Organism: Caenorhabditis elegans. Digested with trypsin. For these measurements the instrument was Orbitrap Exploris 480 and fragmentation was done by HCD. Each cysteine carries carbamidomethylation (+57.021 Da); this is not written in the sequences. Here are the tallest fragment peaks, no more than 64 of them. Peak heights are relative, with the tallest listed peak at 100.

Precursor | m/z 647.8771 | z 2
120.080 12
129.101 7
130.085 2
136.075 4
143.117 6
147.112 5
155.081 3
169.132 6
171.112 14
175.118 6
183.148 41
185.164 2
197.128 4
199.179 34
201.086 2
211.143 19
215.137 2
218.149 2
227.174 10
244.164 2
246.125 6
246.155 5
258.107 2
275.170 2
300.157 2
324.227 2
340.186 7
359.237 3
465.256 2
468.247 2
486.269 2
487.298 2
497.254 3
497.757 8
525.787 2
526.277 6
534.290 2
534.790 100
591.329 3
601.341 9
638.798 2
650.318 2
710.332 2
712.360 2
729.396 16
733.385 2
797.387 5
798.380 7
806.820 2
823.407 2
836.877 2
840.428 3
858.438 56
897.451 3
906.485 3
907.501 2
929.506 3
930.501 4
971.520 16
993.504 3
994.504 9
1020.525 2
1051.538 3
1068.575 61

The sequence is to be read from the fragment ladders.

Precursor m/z 647.8771 at 2+ works out to 1293.740 Da neutral mass.

y ions: C-terminus first, starting mass water plus a proton (19.018):
y1 175.118: +156.100 = R
y2 246.155: +71.037 = A
y3 359.237: +113.082 = L/I
y4 487.298: +128.061 = Q
y5 601.341: +114.043 = N
y6 729.396: +128.055 = Q
y7 858.438: +129.042 = E
y8 971.520: +113.082 = L/I
y9 1068.575: +97.055 = P
What remains between the final y ion and the whole peptide (MH+)? 226.17 = maybe L/I + L/I

b series, reading in from the N-terminus, initial value a proton (1.007):
b2 227.174: +226.167 = maybe L/I + L/I
b3 324.227: +97.053 = P

Reading, N- to C-terminus: {226.167}PLEQNQLAR (unresolved stretches are given as masses). L stands for leucine or isoleucine, which have the same mass.

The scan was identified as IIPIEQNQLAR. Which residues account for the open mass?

The gap of 226.167 is II, calculated 226.168.
Whole peptide: calculated 1293.740 Da, measured 1293.740.

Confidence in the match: confident
Fragment annotation: 175.118 -> y1, 183.148 -> int. IP-CO, 199.179 -> a2, 211.143 -> int. IP, 227.174 -> b2, 246.155 -> y2, 258.107 -> int. EQ, 324.227 -> b3, 340.186 -> int. PIE, 359.237 -> y3, 486.269 -> y8²⁺, 487.298 -> y4, 525.787 -> y9-H2O²⁺, 526.277 -> y9-NH3²⁺, 534.790 -> y9²⁺, 591.329 -> y10²⁺, 601.341 -> y5, 729.396 -> y6, 840.428 -> y7-H2O, 858.438 -> y7, 971.520 -> y8, 1051.538 -> y9-NH3, 1068.575 -> y9